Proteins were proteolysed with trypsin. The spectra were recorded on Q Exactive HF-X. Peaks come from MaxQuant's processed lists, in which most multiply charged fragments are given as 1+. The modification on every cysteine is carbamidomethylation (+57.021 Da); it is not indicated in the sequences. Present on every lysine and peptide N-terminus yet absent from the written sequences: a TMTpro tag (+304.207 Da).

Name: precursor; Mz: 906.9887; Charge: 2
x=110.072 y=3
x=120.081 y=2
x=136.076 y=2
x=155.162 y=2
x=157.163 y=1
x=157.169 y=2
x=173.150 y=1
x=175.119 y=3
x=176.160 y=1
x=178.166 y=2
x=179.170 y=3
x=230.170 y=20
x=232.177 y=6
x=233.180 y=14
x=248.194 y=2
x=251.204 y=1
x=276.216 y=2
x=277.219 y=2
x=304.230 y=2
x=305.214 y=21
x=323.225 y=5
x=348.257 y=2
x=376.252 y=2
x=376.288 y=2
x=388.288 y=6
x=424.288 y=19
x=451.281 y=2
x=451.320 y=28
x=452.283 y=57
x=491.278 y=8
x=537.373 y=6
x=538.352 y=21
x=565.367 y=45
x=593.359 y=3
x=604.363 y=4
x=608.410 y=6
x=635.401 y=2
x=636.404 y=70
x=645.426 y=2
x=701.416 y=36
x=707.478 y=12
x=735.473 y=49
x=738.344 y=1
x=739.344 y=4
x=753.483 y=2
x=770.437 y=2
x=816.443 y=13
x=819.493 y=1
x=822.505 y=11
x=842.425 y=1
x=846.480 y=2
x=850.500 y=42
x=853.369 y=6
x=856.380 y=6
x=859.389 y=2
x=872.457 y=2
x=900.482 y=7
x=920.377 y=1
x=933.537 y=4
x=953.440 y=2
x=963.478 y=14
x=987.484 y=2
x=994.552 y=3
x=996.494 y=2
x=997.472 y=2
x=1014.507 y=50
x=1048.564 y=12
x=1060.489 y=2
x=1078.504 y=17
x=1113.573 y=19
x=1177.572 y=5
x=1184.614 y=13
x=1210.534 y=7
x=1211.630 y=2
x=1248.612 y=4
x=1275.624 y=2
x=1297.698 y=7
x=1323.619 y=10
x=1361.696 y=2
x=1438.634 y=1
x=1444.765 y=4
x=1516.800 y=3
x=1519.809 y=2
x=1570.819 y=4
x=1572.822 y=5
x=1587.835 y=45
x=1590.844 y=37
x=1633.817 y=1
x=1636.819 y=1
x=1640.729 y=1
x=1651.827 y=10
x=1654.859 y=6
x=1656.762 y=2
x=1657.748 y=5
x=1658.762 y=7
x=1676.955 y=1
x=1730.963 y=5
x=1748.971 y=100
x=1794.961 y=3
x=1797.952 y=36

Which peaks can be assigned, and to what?
imm(F) 120.081, imm(Y) 136.076, whole tag 305.214, a1 424.288, y1 451.320, b1 452.283, a2 537.373, y2 538.352, b2 565.367, a3 608.410, b3 636.404, y3 701.416, a4 707.478, b4 735.473, y4 816.443, a5 822.505, b5 850.500, b6-CH4SO 933.537, y5 963.478, y6-CH4SO 1014.507, b7-CH4SO 1048.564, y6-H2O 1060.489, y6 1078.504, y7-CH4SO 1113.573, y7 1177.572, y8-CH4SO 1184.614, b8-CH4SO 1211.630, y8 1248.612, b8 1275.624, y9-CH4SO 1297.698, y9 1361.696

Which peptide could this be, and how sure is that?
FLAVN[Deamidated]M[Oxidation]DYSK
Chance of being right: 99%
Other contenders: none close

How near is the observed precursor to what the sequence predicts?
Theoretical m/z 906.9885; mass error +0.2 ppm.

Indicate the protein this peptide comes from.
Cytochrome c oxidase subunit NDUFA4 (NDUFA4, A0A9F2R0L8), residues 56 to 65.